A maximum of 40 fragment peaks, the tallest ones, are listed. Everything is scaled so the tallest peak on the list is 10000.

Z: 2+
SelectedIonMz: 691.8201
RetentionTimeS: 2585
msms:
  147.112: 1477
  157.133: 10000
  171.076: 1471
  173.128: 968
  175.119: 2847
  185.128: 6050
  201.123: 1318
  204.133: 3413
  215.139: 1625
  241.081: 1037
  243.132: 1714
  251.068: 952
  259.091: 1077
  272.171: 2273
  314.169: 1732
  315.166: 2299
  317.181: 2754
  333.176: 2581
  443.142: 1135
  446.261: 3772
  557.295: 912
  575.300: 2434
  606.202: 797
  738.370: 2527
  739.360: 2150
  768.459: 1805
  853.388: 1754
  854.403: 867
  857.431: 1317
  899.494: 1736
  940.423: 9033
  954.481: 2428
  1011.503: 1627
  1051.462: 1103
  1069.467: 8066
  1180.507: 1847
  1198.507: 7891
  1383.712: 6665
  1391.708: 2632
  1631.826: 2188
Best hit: ALEESN[Deamidated]YELEGK
Reliability: 0.98
Chemical formula: C59H91N13O25 | Theoretical neutral mass: 1381.6249 Da | Precursor error: +0.5 ppm | Bonds covered: 10 of 11 | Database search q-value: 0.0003 | From protein: Keratin, type I cytoskeletal 10 (KRT10, P13645) | Taxon: Homo sapiens | Measured neutral mass: 1381.626 Da | Order not fixed by the main ion series: A1-L2
Assigned peaks:
mz,ion
157.133,a2
940.423,y8
1069.467,y9
1198.507,y10
185.128,b2
446.261,y4
204.133,y2
333.176,y3
738.370,y6
575.300,y5
315.166,y3-H2O
1180.507,y10-H2O
853.388,y7
314.169,b3
243.132,int(LE)
215.139,int(LE-CO)
147.112,y1
1051.462,y9-H2O
259.091,int(EE)
241.081,int(EE-H2O)
557.295,y5-H2O

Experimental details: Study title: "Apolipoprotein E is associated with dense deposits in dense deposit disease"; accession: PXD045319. Taxon: Homo sapiens. Experimental condition: material: laser-microdissected glomeruli (FFPE kidney biopsy); clinical group: dense deposit disease. Digestion of the proteins employed trypsin.